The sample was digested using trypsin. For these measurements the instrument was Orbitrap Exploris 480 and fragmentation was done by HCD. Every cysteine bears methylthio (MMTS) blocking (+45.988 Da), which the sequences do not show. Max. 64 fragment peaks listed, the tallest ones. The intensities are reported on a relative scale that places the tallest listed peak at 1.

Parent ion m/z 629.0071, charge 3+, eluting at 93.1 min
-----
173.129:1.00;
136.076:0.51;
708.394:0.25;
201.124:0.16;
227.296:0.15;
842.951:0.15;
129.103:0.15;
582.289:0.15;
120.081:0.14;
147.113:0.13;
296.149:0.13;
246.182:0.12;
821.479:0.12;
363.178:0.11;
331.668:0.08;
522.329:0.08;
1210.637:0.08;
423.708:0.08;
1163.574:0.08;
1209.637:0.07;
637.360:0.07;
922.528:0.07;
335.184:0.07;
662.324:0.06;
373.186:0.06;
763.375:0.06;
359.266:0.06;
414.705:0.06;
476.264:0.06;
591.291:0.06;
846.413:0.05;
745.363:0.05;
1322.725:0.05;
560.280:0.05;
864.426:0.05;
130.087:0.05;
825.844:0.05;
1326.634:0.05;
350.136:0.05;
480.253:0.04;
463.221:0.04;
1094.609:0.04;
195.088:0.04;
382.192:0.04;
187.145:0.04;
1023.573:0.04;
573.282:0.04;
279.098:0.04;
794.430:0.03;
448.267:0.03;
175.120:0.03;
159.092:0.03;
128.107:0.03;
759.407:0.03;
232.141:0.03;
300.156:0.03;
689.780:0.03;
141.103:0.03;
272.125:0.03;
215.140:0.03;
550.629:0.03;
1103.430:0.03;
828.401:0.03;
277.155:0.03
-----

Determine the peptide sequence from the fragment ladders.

For the precursor at m/z 629.0071 in charge state 3+, the neutral mass is 1883.999 Da.

From the C-terminus, the y series, with water plus one proton (19.018) as its origin:
y1 147.113: +128.095 = K
y2 246.182: +99.069 = V
y3 359.266: +113.084 = L/I
y4 522.329: +163.063 = Y
y5 637.360: +115.031 = D
y6 708.394: +71.034 = A
y7 821.479: +113.085 = L/I
y8 922.528: +101.049 = T
y9 1023.573: +101.045 = T
y10 1094.609: +71.036 = A
y11 1209.637: +115.028 = D
y12 1322.725: +113.088 = L/I
Step from the final y ion to the whole peptide (MH+): 562.28 = a gap (residues unknown)

Together the steps give {562.28}LDATTLADYLVK, with each open stretch written as its mass. I and L are not distinguished.

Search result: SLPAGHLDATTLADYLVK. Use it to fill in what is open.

Gap 562.28 -> SLPAGH (562.286)
The peptide's calculated mass is 1883.999 Da.

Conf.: almost certain, 99%
Fragment assignments: y1-H2O (129.103), y1-NH3 (130.087), Y immonium (136.076), y1 (147.113), a2 (173.129), internal-TL-CO (187.145), internal-GH (195.088), b2 (201.124), internal-TL (215.140), y2 (246.182), internal-YL (277.155), internal-DY (279.098), internal-LDA (300.156), internal-ADY (350.136), y3 (359.266), internal-PAGH (363.178), internal-LADY (463.221), internal-PAGHL (476.264), y4 (522.329), internal-PAGHLD (591.291), y5 (637.360), y6 (708.394), y15++ (794.430), y7 (821.479), y16++ (842.951), y8 (922.528), y9 (1023.573), y10 (1094.609), y11 (1209.637), y11 isotope (1210.637), y12 (1322.725)